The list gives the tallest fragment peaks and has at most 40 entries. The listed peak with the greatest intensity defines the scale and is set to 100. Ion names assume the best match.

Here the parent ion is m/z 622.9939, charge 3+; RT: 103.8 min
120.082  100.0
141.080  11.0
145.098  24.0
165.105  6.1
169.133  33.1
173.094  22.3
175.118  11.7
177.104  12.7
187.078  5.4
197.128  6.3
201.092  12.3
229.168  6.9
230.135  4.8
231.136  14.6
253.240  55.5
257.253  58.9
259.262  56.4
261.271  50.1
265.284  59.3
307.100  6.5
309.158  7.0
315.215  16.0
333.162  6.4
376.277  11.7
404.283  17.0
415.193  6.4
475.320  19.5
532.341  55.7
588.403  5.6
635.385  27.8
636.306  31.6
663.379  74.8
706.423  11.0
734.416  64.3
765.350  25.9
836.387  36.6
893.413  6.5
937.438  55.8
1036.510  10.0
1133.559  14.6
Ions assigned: imm. F 120.082 | internal-PV-CO 169.133 | y1 175.118 | internal-PV 197.128 | b1 404.283 | y3-NH3 415.193 | b2 475.320 | b3 532.341 | a4 635.385 | y5 636.306 | b4 663.379 | a5 706.423 | b5 734.416 | y6 765.350 | y7 836.387 | y8 937.438 | y9 1036.510 | y10 1133.559
Interpretation: (+304.21)-VAGMAPVTAEGFQER
ID confidence: secure, 99%
Modifications: a TMTpro tag on the N-terminus
Explained intensity: 57%
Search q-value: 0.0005
Observed mass: 1865.960 Da
Residues the ladder does not order: G11-E14

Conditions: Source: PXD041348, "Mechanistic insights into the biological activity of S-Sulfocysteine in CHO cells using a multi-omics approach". This one is from Cricetulus griseus. Sample conditions: run type: fraction series; strain: CHO-K1 GS; material: cells; extract: tryptic peptides, high pH reversed-phase fraction; fraction: fraction 2. Proteolysis: trypsin. MS used: timsTOF Pro.